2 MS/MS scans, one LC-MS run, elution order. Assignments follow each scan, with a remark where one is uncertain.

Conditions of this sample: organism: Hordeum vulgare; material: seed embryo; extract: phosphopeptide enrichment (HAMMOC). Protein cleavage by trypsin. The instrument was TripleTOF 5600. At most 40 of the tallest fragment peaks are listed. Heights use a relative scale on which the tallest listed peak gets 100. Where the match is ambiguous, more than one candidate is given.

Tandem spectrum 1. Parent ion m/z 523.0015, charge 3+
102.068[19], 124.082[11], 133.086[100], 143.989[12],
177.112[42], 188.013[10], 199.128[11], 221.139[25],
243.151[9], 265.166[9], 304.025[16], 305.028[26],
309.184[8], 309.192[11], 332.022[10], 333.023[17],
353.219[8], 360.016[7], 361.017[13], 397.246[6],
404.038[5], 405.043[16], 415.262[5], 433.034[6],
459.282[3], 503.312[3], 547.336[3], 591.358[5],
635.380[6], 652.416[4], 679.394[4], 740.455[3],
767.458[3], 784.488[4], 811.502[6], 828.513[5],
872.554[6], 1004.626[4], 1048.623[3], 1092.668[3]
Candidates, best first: no confident match

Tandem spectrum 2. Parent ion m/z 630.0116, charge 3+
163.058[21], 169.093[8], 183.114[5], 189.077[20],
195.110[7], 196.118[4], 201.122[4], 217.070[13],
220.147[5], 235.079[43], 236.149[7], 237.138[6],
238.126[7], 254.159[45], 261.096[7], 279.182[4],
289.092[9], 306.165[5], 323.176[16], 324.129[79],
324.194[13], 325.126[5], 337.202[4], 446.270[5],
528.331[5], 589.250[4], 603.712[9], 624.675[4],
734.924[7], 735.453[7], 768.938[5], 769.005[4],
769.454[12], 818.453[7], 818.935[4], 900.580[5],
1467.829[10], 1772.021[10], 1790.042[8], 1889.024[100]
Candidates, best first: no confident match